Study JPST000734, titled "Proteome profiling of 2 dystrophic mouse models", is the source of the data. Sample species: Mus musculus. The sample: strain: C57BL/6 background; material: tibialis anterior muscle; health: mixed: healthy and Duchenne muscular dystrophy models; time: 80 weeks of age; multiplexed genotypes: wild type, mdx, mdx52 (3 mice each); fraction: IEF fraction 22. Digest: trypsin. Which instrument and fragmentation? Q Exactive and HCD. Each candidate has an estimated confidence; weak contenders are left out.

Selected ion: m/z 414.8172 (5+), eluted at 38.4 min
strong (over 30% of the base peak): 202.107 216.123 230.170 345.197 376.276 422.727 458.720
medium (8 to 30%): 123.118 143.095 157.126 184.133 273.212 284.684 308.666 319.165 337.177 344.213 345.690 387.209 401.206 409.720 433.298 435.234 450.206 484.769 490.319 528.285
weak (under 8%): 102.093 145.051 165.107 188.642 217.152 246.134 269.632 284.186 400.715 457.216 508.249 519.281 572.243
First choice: (+229.16)-DDRGQDVSVLEVGGK(+229.16) + a calcium ion in place of two protons (+37.947 Da) (site open)
Probability: 90%
Alternative assignments: none
Source protein: Myomesin 2 (Myom2, Q14BI5) | Location: 1204-1218 | Measured neutral mass: 2069.050 Da
Peak annotations:
  188.642 y1(2+)
  217.152 y2(2+)
  230.170 cleaved tag
  308.666 b3(2+)
  337.177 b4(2+)
  345.197 b1
  376.276 y1
  401.206 b5(2+)
  433.298 y2
  435.234 y6(2+)
  450.206 b6-NH3(2+)
  457.216 internal-DRGQ
  458.720 b6(2+)
  484.769 y7(2+)
  490.319 y3
  508.249 b7(2+)
  519.281 y8-H2O(2+)
  528.285 y8(2+)